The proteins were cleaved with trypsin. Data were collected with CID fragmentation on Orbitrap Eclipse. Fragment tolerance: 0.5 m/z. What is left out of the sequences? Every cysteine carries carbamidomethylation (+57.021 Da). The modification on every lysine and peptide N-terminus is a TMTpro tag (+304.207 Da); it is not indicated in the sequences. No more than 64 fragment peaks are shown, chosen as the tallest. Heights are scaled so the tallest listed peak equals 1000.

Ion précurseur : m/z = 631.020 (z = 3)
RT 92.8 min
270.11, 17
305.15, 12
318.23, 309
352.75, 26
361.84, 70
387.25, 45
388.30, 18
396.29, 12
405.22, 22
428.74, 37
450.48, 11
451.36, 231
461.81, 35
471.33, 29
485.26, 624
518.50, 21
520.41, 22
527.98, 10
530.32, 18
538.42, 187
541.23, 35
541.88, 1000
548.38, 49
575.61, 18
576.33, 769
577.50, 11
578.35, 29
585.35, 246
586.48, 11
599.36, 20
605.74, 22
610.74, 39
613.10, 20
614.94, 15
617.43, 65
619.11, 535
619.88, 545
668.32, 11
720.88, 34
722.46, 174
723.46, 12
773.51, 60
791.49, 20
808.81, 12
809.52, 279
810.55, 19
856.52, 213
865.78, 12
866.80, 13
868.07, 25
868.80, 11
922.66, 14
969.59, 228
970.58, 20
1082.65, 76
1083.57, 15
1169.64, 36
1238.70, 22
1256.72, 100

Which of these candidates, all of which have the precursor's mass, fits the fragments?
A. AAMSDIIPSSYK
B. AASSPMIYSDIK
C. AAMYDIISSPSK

Candidate C. The counts of b and y ions that match are 3 for A, 2 for B and 18 for C.

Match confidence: 99%
Identified fragments:
m/z 318.23: y3(2+)
m/z 361.84: y4(2+)
m/z 405.22: y5(2+)
m/z 428.74: b5(2+)
m/z 451.36: y1
m/z 461.81: y6(2+)
m/z 485.26: b6(2+)
m/z 518.50: y7(2+)
m/z 520.41: y2-H2O
m/z 538.42: y2
m/z 541.88: b7(2+)
m/z 576.33: y8(2+) or b8-H2O(2+)
m/z 578.35: b3
m/z 585.35: b8(2+)
m/z 617.43: y3-H2O
m/z 619.88: b9-H2O(2+)
m/z 720.88: b11(2+)
m/z 722.46: y4
m/z 791.49: y5-H2O
m/z 809.52: y5
m/z 810.55: y5+i
m/z 856.52: b5
m/z 969.59: b6
m/z 970.58: b6+i
m/z 1082.65: b7
m/z 1083.57: b7+i
m/z 1169.64: b8
m/z 1238.70: b9-H2O
m/z 1256.72: b9